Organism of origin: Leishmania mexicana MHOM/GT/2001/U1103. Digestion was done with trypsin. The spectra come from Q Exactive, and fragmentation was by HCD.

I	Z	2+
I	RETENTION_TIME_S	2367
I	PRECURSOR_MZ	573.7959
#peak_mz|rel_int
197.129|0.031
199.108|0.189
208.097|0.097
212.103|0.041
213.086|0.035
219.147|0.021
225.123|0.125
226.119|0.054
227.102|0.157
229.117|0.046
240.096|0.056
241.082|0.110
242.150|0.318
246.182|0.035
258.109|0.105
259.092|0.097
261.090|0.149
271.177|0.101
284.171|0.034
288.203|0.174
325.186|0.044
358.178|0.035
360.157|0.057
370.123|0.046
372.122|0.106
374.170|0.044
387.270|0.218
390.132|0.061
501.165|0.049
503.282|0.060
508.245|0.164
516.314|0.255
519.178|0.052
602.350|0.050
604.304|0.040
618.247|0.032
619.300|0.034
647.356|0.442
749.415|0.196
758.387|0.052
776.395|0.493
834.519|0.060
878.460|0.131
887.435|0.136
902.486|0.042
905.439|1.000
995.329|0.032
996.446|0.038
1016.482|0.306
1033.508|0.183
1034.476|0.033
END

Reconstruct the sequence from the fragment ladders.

The precursor ion (m/z 573.7959, charge 2+) has a neutral mass of 1145.577 Da.

Beginning at water plus a proton (19.018), read the y ions from the C-terminus:
y2 288.203: +269.185 = possibly L/I + R
y3 387.270: +99.067 = V
y4 516.314: +129.044 = E
y5 647.356: +131.042 = M
y6 776.395: +129.039 = E
y7 905.439: +129.044 = E
y8 1033.508: +128.069 = Q
From the end of the y ladder to the whole peptide (MH+): 113.08 = L/I

These steps get as far as LQEEMEV[269.185], leaving the gaps open. L = Leu or Ile.

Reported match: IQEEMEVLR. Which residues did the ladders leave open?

Gap 269.185 -> LR (269.185)
Calculated mass 1145.575 Da; observed 1145.577 Da.

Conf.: almost certain
Fragment assignments:
- 905.439: y(7)
- 776.395: y(6)
- 647.356: y(5)
- 242.150: b(2)
- 1016.482: y(8)-NH3
- 516.314: y(4)
- 387.270: y(3)
- 1033.508: y(8)
- 288.203: y(2)
- 508.245: y(8)-H2O 2+
- 261.090: int. EM
- 887.435: y(7)-H2O
- 225.123: b(2)-NH3
- 241.082: int. EE-H2O
- 372.122: int. EEM-H2O
- 258.109: int. QE
- 271.177: y(2)-NH3
- 259.092: int. EE
- 390.132: int. EEM
- 360.157: int. MEV
- 240.096: int. QE-H2O
- 758.387: y(6)-H2O
- 519.178: int. EEME
- 229.117: int. EV